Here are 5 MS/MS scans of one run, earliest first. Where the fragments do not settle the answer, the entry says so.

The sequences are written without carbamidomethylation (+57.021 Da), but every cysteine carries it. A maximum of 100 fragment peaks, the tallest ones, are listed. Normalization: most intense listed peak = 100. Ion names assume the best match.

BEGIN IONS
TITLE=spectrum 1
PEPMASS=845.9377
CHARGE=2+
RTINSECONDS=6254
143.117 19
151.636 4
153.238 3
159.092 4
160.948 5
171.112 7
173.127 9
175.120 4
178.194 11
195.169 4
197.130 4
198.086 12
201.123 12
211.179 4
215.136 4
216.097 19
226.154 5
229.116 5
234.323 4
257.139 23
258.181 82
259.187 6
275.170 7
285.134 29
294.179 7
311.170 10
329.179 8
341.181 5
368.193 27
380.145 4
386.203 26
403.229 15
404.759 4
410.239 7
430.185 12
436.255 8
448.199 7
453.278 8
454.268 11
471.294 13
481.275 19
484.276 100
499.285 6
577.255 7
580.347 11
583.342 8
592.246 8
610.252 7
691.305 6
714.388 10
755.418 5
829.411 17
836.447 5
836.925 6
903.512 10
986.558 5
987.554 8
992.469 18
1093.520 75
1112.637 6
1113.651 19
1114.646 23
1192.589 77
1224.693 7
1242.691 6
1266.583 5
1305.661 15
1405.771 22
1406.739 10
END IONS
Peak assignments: a2 (143.117); b2 (171.112); int(VT-CO) (173.127); int(VP) (197.130); int(NT-H2O) (198.086); int(VT) (201.123); int(NT) (216.097); y2 (258.181); int(INT-H2O) (311.170); int(INT) (329.179); b4-H2O (368.193); int(TYD) (380.145); b4 (386.203); a5 (471.294); b5-H2O (481.275); y4 (484.276); b5 (499.285); b6-H2O (580.347); y5 (583.342); y6 (714.388); y7 (829.411); precursor-H2O^2+ (836.925); y8 (992.469); y9 (1093.520); y10 (1192.589); y11 (1305.661); y12 (1406.739)
Proposed sequence: GINTLVTYDMVPEPK[Methyl]
Reliability: 0.85

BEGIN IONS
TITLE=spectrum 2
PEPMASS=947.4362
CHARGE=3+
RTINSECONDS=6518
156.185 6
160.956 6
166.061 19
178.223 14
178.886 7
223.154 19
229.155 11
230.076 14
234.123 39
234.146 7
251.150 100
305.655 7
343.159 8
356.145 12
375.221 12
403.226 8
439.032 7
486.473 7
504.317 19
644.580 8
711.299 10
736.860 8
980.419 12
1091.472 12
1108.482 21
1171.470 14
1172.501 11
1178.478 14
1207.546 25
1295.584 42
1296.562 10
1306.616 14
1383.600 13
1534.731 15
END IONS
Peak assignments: a2 (223.154); b2 (251.150); int(PEE) (356.145); y3 (375.221); b11^2+ (711.299); y8 (980.419); y9 (1108.482); b9 (1178.478); y10 (1207.546); y21^2+ (1295.584); y11 (1306.616); y13 (1534.731)
Proposed sequence: LHPEEYDYMKDIVVQETMEDIDK
Reliability: 0.90

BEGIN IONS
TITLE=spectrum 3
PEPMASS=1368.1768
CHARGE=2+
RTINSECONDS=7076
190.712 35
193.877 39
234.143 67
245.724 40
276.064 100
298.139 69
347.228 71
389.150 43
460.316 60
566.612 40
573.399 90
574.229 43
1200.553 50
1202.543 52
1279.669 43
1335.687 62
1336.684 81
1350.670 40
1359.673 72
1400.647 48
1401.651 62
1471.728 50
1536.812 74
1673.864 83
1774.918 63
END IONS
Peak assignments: y2 (234.143); b2 (276.064); y3 (347.228); b3 (389.150); y4 (460.316); y5 (573.399); b5 (574.229); b10 (1200.553); y15 (1335.687); y15 isotope (1336.684); precursor-NH3^2+ (1359.673); b12 (1400.647); b12 isotope (1401.651)
Proposed sequence: DCLQGFQLTHSLGGGTGSGMGTLLISK
Reliability: 0.45
Not ruled out: DCLQGFQLTHSLGGGTGSGMGTLLLSK [0.45]

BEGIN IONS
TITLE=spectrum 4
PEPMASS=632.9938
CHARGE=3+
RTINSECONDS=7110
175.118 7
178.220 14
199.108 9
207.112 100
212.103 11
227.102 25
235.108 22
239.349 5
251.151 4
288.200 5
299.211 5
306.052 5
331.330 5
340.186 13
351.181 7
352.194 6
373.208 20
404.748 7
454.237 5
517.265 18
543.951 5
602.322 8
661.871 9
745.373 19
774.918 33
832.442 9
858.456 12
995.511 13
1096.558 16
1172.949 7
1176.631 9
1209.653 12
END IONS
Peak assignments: int(PE-CO) (199.108); a2 (207.112); int(NP) (212.103); int(PE) (227.102); b2 (235.108); int(HI) (251.151); int(PEL) (340.186); y3 (373.208); y5 (517.265); y12^2+ (661.871); y7 (745.373); y14^2+ (774.918); y8 (858.456); y9 (995.511); y10 (1096.558); y11 (1209.653)
Proposed sequence: SFNPELLTHILDGSPEK
Reliability: 0.99

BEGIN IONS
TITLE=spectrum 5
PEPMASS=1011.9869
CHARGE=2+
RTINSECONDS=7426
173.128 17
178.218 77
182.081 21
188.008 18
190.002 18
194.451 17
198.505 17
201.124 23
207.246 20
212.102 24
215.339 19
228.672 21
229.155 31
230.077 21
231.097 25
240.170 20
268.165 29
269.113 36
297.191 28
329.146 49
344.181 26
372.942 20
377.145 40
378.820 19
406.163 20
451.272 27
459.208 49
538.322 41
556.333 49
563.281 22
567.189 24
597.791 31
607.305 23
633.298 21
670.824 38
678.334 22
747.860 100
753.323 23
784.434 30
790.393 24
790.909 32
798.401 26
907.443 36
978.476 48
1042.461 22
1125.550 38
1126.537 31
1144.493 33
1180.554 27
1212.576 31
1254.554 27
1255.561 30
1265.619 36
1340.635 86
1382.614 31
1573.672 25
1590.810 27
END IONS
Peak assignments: a2 (173.128); y1 (182.081); b2 (201.124); int(GPG) (212.102); int(PGL) (268.165); y2 (269.113); b4 (451.272); b10^2+ (563.281); b11-H2O^2+ (597.791); b13^2+ (670.824); b15^2+ (747.860); b8 (907.443); b9 (978.476); b10 (1125.550); b11 (1212.576); b12-H2O (1265.619); b13 (1340.635)
Proposed sequence: SLLHGDFHAFSAGPGLFSY
Reliability: 0.99

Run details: The material is from Homo sapiens. Sample conditions: material: retinal pigment epithelium, organelle-enriched fraction; clinical group: early AMD (Minnesota Grading System stage 2). Proteins were proteolysed with trypsin. Mass spectrometer: Orbitrap Fusion Lumos.